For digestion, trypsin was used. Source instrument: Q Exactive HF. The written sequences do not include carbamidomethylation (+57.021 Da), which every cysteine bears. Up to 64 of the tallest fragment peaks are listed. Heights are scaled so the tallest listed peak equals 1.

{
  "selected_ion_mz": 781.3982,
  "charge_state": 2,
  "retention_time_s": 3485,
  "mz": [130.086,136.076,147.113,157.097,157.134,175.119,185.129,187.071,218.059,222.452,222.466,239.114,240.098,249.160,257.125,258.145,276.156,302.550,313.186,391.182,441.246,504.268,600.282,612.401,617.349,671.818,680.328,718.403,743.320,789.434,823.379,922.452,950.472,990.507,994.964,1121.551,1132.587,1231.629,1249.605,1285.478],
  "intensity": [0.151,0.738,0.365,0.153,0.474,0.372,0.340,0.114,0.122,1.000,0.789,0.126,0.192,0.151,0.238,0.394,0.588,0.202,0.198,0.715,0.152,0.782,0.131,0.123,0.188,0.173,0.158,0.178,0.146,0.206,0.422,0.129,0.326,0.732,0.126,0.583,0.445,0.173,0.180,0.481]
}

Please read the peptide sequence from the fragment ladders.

The precursor m/z of 781.3982 at charge 2+ translates to a neutral mass of 1560.782 Da.

From a start of water plus a proton (19.018), the y ions read from the C-terminal end:
y1 147.113: +128.095 = K
y2 276.156: +129.043 = E
y3 391.182: +115.026 = D
y4 504.268: +113.086 = L/I
y5 617.349: +113.081 = L/I
y6 718.403: +101.054 = T
y7 789.434: +71.031 = A
y9 990.507: +201.073 = a gap that may be N + S (this step gives no order)
y10 1121.551: +131.044 = M
y11 1249.605: +128.054 = Q
Final y -> MH+: 312.18 = possibly R + R

b series | from N-terminus | start H+ (1.007):
b2 185.129: +184.122 = a gap that may be A + L/I (this step gives no order)
b3 313.186: +128.057 = Q
b4 441.246: +128.060 = Q

So far the sequence reads [gap 184.122]QQM[gap 201.073]ATLLDEK, with masses in place of the unread parts. Any L could be I.

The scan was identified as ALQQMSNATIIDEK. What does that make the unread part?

AL accounts for the 184.122 gap (calc. 184.121).
SN accounts for the 201.073 gap (calc. 201.075).
Peptide mass: 1560.782 Da (calculated).

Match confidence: 99%
Peak annotations: y1 147.11, y2 276.16, y3 391.18, y4 504.27, y5 617.35, y6 718.40, y7 789.43, y9 990.51, y10 1121.55, y11 1249.61, b2 185.13, b3 313.19, b4 441.25, y1-NH3 130.09, y2-H2O 258.15, y12-H2O^2+ 680.33, a2 157.13, int. QQ 257.13